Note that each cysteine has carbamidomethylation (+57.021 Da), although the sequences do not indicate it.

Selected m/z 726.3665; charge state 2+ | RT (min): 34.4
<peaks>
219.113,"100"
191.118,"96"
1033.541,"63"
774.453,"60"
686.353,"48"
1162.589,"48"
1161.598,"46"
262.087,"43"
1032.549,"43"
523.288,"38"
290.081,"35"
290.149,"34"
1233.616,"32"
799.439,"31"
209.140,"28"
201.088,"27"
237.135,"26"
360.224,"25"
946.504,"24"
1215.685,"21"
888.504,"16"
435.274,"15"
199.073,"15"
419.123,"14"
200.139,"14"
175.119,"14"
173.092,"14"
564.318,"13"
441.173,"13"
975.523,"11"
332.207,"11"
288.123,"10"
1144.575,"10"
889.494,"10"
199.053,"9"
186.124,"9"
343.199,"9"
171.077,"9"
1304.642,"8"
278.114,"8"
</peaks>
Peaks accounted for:
360.22,y3
523.29,y4
686.35,y5
799.44,y6
946.50,y7
1033.54,y8
1162.59,y9
1233.62,y10
1304.64,y11
219.11,b2
290.15,b3
343.20,y3-NH3
1144.58,y9-H2O
191.12,a2
173.09,internal-AE-CO
201.09,internal-AE
278.11,internal-YN
Best candidate: FAAESFLYYNVK
Posterior probability: 99%
Modified residues: none
Elemental formula: C71H98N14O19
Calculated mass: 1450.7133 Da
Precursor error: +3.6 ppm
Bond coverage: 9 of 11
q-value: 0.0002
Neutral mass: 1450.718 Da
Order not shown by the fragments: N10-K12

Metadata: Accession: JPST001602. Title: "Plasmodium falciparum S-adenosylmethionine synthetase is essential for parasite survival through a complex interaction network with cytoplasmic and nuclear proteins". Digest: trypsin. Fragmented by HCD.